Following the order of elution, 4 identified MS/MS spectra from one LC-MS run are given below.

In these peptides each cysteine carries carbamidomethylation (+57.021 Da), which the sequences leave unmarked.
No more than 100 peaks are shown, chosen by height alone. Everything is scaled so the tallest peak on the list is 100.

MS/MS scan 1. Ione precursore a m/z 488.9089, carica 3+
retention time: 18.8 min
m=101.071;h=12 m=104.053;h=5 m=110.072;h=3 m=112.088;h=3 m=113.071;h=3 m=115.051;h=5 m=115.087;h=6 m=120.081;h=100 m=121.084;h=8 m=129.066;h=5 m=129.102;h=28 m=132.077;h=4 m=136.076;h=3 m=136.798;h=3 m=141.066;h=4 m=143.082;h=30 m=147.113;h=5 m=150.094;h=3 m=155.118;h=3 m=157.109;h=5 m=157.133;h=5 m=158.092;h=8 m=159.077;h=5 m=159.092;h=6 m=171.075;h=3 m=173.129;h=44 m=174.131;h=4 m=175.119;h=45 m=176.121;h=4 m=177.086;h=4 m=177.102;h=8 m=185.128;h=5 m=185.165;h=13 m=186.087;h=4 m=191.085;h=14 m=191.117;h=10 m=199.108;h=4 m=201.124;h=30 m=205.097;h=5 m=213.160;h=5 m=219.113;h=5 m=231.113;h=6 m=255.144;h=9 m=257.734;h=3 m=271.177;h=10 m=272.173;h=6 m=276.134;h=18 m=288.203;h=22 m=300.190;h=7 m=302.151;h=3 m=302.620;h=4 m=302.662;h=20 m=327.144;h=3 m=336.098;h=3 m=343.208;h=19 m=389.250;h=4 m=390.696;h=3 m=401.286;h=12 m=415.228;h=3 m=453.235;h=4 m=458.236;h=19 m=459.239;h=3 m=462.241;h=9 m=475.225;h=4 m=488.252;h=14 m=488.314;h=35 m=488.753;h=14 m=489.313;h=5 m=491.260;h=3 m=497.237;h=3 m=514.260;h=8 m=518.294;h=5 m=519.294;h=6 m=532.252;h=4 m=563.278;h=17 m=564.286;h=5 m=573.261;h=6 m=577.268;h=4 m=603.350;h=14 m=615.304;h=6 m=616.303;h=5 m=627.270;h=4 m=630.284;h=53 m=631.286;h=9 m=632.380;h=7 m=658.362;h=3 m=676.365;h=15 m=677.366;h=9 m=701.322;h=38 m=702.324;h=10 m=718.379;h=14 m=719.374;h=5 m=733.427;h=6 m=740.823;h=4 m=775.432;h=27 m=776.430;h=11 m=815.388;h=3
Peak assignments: M immonium (104.053), R-NH3 immonium (112.088), y1-H2O (157.109), y1-NH3 (158.092), y1 (175.119), y1 13C (176.121), a2 (191.085), y2-NH3 (271.177), y2 (288.203), y3 (401.286), y8-H2O++ (458.236), b5 (475.225), b6 (532.252), y5 (603.350), b7-H2O (615.304), y6 (718.379), y7-NH3 (815.388)
Assignment: SMKGAGTNDDSLIR
Estimated confidence: very high
Chemical formula: C58H101N19O23S
Species: Echinococcus multilocularis
Observed mass: 1463.705 Da
Another precursor seems to contribute: TVVITTEGR (2+, m/z 488.28): b2 (201.124), b3 (300.190), y5 (563.278), y6 (676.365), y7 (775.432)

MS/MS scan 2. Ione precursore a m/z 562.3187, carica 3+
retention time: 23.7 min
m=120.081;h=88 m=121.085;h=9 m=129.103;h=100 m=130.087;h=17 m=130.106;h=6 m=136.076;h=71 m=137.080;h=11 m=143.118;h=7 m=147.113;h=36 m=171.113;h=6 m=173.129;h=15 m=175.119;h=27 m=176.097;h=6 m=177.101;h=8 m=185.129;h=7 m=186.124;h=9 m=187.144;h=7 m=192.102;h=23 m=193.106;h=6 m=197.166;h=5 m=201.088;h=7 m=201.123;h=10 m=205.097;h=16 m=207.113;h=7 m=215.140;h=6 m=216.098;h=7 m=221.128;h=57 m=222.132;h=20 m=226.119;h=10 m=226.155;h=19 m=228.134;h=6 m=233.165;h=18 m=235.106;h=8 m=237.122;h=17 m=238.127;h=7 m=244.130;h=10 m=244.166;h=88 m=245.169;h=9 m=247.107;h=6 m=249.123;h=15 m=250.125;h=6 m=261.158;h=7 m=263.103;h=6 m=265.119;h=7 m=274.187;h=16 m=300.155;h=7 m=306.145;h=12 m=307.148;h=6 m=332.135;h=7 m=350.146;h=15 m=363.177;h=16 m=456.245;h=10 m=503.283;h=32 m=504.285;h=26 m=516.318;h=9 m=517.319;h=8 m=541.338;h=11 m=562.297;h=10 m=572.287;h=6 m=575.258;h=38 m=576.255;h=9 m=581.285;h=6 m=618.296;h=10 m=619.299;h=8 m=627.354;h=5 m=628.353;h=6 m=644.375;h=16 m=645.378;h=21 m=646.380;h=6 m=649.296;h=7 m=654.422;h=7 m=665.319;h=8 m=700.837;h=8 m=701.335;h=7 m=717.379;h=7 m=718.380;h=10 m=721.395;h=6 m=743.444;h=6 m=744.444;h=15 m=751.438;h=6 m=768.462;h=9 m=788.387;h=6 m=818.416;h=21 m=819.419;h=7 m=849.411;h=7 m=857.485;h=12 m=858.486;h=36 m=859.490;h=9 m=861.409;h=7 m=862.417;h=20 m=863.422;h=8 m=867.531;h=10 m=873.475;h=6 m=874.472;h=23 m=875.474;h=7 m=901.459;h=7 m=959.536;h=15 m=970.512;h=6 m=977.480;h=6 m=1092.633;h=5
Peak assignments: y1-H2O (129.103), y1-NH3 (130.087), y1-H2O 13C (130.106), y1 (147.113), y2-H2O (226.155), y2 (244.166), y2 13C (245.169), y4 (456.245), b5 (541.338), b6 (654.422), b13++ (721.395), b7-NH3 (751.438), b7 (768.462), y7 (818.416), y7 13C (819.419), b8 (867.531), b10 (1092.633)
Assignment: KLAEVLNVPQHPDPK
Estimated confidence: very high
Chemical formula: C76H125N21O22
Species: Echinococcus multilocularis
Observed mass: 1683.934 Da
Another precursor seems to contribute: TFGVVDPSTAK (2+, m/z 561.30): b2 (249.123), b3 (306.145), y5 (503.283), b5 (504.285), y7 (717.379)

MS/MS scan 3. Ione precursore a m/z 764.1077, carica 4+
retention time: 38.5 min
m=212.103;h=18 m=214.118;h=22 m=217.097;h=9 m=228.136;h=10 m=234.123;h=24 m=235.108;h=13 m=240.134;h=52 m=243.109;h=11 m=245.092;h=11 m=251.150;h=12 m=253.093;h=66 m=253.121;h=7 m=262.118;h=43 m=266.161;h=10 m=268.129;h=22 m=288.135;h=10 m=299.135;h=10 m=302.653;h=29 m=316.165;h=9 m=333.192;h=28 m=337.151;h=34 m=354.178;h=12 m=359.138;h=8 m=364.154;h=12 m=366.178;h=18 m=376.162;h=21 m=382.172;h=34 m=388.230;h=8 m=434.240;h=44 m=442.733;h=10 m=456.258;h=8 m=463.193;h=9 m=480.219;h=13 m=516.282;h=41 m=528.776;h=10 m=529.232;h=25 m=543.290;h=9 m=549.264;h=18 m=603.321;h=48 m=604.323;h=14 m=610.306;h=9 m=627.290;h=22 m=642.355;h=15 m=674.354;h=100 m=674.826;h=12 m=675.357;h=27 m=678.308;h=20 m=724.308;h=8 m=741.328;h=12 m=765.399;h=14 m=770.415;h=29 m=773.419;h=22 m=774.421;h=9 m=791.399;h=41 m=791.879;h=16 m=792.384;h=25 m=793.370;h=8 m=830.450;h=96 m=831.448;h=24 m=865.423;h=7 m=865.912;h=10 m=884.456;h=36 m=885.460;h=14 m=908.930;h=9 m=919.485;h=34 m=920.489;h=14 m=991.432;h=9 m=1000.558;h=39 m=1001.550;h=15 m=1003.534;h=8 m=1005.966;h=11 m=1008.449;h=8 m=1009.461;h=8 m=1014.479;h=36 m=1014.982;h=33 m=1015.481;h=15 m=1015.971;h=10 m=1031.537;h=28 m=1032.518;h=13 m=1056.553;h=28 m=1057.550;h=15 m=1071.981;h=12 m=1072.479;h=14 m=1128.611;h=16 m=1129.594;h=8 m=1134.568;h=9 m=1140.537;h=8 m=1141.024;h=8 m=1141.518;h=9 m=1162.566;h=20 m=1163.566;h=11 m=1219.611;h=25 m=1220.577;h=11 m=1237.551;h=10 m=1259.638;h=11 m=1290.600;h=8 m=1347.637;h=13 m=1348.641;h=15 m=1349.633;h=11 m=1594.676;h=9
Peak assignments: b3-H2O (268.129), internal-PNS (299.135), y2-NH3 (316.165), y2 (333.192), internal-IHD (366.178), internal-NFN (376.162), b4-H2O (382.172), y3 (434.240), internal-NIHD (480.219), y8++ (528.776), b5-H2O (529.232), y4 (549.264), y9++ (610.306), y10++ (674.826), y5 (678.308), y6 (791.399), y12++ (791.879), y12++ 13C (792.384), y13++ (865.423), y14++ (908.930), y7 (919.485), y7 13C (920.489), y16-NH3++ (1005.966), b9-H2O (1008.449), b9-H2O 13C (1009.461), y16++ (1014.479), y16++ 13C (1014.982), y16++ 13C2 (1015.481), y8 (1056.553), y8 13C (1057.550), y17++ (1071.981), y17++ 13C (1072.479), y18++ (1140.537), y9 (1219.611), b11 (1237.551), y10 (1348.641), y10 13C (1349.633)
Assignment: EGVNFNIHDPNSFSFEYHKIEDTWK
Estimated confidence: very high
Chemical formula: C140H193N35O43
Species: Echinococcus multilocularis
Observed mass: 3052.402 Da

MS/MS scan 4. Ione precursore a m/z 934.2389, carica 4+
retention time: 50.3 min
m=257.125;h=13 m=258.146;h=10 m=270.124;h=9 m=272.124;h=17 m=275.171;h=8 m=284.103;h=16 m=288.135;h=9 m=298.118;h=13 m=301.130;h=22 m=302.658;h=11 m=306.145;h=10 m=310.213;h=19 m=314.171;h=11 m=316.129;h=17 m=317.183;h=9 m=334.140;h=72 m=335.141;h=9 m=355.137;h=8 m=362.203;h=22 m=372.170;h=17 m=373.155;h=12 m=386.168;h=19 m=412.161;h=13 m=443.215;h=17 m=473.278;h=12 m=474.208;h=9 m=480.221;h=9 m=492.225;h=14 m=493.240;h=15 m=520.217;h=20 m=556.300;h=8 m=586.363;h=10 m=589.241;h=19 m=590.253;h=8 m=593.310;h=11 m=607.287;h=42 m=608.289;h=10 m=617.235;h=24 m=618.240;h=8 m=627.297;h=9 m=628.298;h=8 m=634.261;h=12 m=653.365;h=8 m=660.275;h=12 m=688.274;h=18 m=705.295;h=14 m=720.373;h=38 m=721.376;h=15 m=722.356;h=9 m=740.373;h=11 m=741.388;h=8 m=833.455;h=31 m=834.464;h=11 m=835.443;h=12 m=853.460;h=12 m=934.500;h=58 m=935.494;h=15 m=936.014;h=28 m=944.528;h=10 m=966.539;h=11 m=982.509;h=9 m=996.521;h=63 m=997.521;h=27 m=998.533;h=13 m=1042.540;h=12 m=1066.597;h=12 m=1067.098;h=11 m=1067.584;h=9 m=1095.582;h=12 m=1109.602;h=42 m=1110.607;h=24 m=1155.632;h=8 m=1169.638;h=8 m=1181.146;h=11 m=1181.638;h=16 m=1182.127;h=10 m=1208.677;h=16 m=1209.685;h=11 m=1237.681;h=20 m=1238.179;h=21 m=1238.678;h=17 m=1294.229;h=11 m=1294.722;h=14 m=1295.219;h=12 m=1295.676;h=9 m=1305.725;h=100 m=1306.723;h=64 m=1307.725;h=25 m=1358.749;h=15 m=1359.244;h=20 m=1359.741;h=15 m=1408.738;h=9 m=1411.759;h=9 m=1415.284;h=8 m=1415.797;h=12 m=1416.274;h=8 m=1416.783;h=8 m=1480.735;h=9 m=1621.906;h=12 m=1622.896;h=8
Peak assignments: internal-NAA (257.125), y2-NH3 (258.146), internal-AAE (272.124), y2 (275.171), internal-WN (301.130), a3 (306.145), internal-PVI (310.213), internal-AEI (314.171), b3-H2O (316.129), internal-TSK (317.183), b3 (334.140), b3 13C (335.141), y3 (362.203), internal-NAAE (386.168), internal-AEIE (443.215), internal-PVIY (473.278), internal-LNDH (480.221), a4 (492.225), y4 (493.240), b4 (520.217), internal-PVIYL (586.363), y5-NH3 (590.253), y5 (607.287), y5 13C (608.289), b5-NH3 (617.235), b5-NH3 13C (618.240), b5 (634.261), y11++ (653.365), b6-NH3 (688.274), b6 (705.295), y6 (720.373), y6 13C (721.376), y7 (833.455), y7 13C (834.464), y8 (996.521), y8 13C (997.521), y8 13C2 (998.533), y18++ (1066.597), y18++ 13C (1067.098), y9 (1109.602), y9 13C (1110.607), y20++ (1181.146), y20++ 13C (1181.638), y10 (1208.677), y10 13C (1209.685), y21++ (1237.681), y21++ 13C (1238.179), y21++ 13C2 (1238.678), y22++ (1294.229), y22++ 13C (1294.722), y22++ 13C2 (1295.219), y11 (1305.725), y11 13C (1306.723), y11 13C2 (1307.725), y23++ (1358.749), y23++ 13C (1359.244), y23++ 13C2 (1359.741), y24++ (1415.284), y24++ 13C (1415.797), y14 (1621.906), y14 13C (1622.896)
Assignment: FGEWNAAEIEILNDHLFITSKPVIYLINMSQK
Estimated confidence: very high
Chemical formula: C173H265N41O49S
Species: Echinococcus multilocularis
Observed mass: 3732.926 Da

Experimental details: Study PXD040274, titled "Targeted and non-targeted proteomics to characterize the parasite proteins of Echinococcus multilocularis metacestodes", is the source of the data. Origin (species): Echinococcus multilocularis. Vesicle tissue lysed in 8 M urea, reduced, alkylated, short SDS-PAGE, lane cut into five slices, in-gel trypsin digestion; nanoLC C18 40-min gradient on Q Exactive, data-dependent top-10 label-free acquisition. Experimental condition: material: metacestode vesicle tissue; method: nanoLC C18, Q Exactive, data-dependent label-free. Enzyme: trypsin. The spectra were recorded with HCD fragmentation.